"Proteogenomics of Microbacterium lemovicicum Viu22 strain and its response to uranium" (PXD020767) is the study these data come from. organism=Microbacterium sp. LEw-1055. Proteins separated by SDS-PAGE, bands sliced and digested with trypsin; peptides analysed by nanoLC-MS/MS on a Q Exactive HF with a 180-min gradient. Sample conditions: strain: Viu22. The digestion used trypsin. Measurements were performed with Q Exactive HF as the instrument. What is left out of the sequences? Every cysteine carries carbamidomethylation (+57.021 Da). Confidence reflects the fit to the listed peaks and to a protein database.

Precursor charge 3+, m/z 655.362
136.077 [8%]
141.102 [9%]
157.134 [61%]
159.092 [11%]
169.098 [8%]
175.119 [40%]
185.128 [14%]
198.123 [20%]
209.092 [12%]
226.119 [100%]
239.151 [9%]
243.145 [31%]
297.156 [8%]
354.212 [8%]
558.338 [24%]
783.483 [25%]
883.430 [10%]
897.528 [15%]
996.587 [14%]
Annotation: 175.119 = y1 +R, 558.338 = y5, 783.483 = y7 +KP, 897.528 = y8 +N, 996.587 = y9 +V, 185.128 = b2 +LA, 157.134 = a2, 141.102 = int AP-CO, 169.098 = int AP, 198.123 = int PQ-CO, 226.119 = int PQ, 243.145 = int NK, 297.156 = int APQ, 354.212 = int PQK, 159.092 = immonium W
Sequence: LAPQKDWEVNKPAQLAR, probability 0.90
Chemical formula: C88H142N26O25; Intensity explained: 91%; Observed mass: 1963.064 Da; Residues the ladder does not order: L1-A2, P3-E8, K11-P12, A13-A16